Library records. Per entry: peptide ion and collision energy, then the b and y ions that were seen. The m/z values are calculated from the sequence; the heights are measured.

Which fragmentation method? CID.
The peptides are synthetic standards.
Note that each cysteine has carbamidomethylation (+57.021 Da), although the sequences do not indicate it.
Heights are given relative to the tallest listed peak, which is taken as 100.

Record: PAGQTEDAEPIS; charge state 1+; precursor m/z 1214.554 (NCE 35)
(899.37, 100) = b9, (1109.51, 54) = b11, (699.29, 25) = b7
(584.27, 12) = b6, (770.33, 10) = b8, (996.43, 6) = b10
(354.18, 3) = b4, (1046.46, 3) = y10, (455.22, 1) = b5
(861.38, 1) = y8, (1117.50, 1) = y11

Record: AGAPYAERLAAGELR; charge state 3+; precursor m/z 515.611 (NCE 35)
(673.36, 100) = y12²⁺, (500.76, 36) = b10²⁺, (545.30, 24) = y5
(474.27, 16) = y4, (536.28, 16) = b11²⁺, (624.84, 16) = y11²⁺
(465.25, 12) = b9²⁺, (543.31, 12) = y10²⁺, (708.88, 12) = y13²⁺
(737.39, 12) = y14²⁺, (200.10, 8) = b3, (616.34, 8) = y6
(288.20, 4) = y2, (443.27, 4) = y8²⁺, (629.31, 4) = b13²⁺

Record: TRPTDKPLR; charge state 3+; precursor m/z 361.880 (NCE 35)
(385.26, 100) = y3, (571.28, 44) = b5, (350.19, 22) = b6²⁺
(193.13, 19) = y3²⁺, (257.18, 17) = y4²⁺, (258.16, 17) = b2
(456.26, 10) = b4, (288.20, 9) = y2, (175.12, 7) = y1
(699.38, 7) = b6, (413.74, 6) = y7²⁺, (355.21, 5) = b3
(314.69, 2) = y5²⁺, (513.35, 2) = y4, (129.58, 1) = b2²⁺
(398.72, 1) = b7²⁺

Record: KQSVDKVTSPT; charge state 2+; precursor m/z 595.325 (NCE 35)
(973.53, 100) = b9, (217.12, 98) = y2, (785.45, 57) = b7
(535.80, 46) = b10²⁺, (933.49, 44) = y9, (558.29, 43) = b5
(886.50, 37) = b8, (747.39, 29) = y7, (531.28, 23) = y10²⁺
(632.36, 22) = y6, (1061.55, 14) = y10, (257.16, 13) = b2
(487.27, 13) = b9²⁺, (686.38, 10) = b6, (304.15, 9) = y3
(343.70, 9) = b6²⁺, (443.26, 4) = b4, (423.73, 3) = y8²⁺
(443.75, 3) = b8²⁺, (467.25, 3) = y9²⁺, (504.27, 3) = y5
(846.46, 3) = y8

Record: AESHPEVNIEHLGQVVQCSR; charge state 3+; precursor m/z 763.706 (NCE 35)
(933.46, 100) = y8, (622.29, 23) = b11²⁺, (934.47, 15) = b17²⁺
(678.83, 13) = b12²⁺, (649.31, 10) = y5, (1046.54, 9) = y9
(1106.51, 9) = b10, (820.90, 8) = b15²⁺, (592.30, 6) = y10²⁺
(707.34, 6) = b13²⁺, (425.18, 5) = b4, (550.24, 5) = y4
(748.38, 5) = y6, (870.44, 5) = b16²⁺, (876.44, 5) = y7
(771.37, 4) = b14²⁺, (819.92, 4) = y14²⁺, (1045.02, 3) = y18²⁺
(422.18, 2) = y3, (522.23, 2) = b5, (864.38, 2) = b8
(884.44, 2) = y15²⁺, (977.47, 2) = b9, (1183.60, 2) = y10
(651.27, 1) = b6, (750.34, 1) = b7, (1001.50, 1) = y17²⁺
(1243.57, 1) = b11, (1312.64, 1) = y11